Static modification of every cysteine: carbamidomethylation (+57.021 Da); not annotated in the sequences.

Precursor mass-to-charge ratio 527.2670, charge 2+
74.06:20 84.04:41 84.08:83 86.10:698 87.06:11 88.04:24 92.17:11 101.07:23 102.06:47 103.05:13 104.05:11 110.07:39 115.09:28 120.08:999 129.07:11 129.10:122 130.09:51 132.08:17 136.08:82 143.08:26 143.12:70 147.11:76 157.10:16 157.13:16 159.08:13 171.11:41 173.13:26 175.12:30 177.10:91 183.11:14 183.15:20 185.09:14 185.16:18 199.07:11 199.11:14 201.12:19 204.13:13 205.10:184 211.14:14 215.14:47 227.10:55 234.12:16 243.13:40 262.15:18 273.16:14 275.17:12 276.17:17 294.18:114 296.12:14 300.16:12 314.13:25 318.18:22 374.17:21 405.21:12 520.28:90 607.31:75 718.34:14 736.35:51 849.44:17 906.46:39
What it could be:
#1 FGLESPEFK 0.99
Modifications: none | Molecular formula: C50H72N10O15 | Monoisotopic mass: 1052.5179 Da | Precursor error: +1.5 ppm | Matched intensity: 85% | Backbone bonds with an ion: 7 of 8 | Order taken from the database: P6-E7
Annotated peaks:
120.08  immonium F
86.10  immonium L/I
205.10  b2+
129.10  y1-H2O+
294.18  y2+
177.10  a2+
520.28  y4+
84.08  immonium K-NH3
147.11  y1+
607.31  y5+
143.12  internal GL-CO
227.10  internal PE
736.35  y6+
130.09  y1-NH3+
102.06  immonium E
215.14  internal LE-CO
84.04  immonium E-H2O
171.11  internal GL
243.13  internal LE
906.46  y8+
314.13  internal ESP
318.18  b3+
374.17  internal PEF
849.44  y7+
276.17  y2-H2O+
157.10  internal SP-CO
199.11  internal PE-CO
718.34  y6-H2O+
296.12  internal ESP-H2O
185.09  internal SP
300.16  internal GLE
405.21  y3-H2O+

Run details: Sample organism: Aliivibrio salmonicida LFI1238. The study tests whether the fish pathogen Aliivibrio salmonicida LFI1238 can degrade and use chitin despite gene decay in its chitinolytic pathway. Proteomics was done on cultures grown on beta-chitin as the sole carbon source, split into supernatant, cell pellet and substrate-bound fractions, to detect the chitinase and lytic polysaccharide monooxygenases. Recorded for this sample: strain: LFI1238; medium: minimal medium with 1% beta-chitin as sole carbon source; time: mid-exponential phase. Proteins were digested with trypsin. The instrument was Q Exactive, and the fragmentation method was HCD.